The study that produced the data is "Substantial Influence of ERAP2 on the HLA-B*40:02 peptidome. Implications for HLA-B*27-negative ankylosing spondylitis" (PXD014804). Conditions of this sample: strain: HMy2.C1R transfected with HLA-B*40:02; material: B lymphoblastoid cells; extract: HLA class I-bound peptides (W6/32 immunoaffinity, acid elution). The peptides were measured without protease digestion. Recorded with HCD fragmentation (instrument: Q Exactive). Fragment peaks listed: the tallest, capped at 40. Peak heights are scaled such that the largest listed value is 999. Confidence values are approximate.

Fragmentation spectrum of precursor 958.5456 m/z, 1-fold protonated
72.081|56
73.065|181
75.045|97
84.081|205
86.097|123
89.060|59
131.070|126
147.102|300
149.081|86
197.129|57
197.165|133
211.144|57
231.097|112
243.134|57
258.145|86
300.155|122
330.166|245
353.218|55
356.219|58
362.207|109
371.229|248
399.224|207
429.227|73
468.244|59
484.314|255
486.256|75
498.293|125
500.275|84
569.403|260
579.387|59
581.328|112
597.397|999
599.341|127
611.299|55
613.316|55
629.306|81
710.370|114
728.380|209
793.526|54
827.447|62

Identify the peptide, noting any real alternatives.
TEVVGLEVL (prob. 99%)

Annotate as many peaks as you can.
231.097: b2
330.166: b3
486.256: b5
599.341: b6
728.380: b7
827.447: b8
468.244: b5-H2O
581.328: b6-H2O
710.370: b7-H2O
300.155: internal GLE
399.224: internal VGLE
72.081: immonium V
86.097: immonium L/I
Likely co-fragmented peptide: KEILIPVF (1+, m/z 958.60): b2 258.145, y3 362.207, b3 371.229, b4 484.314, b5 597.397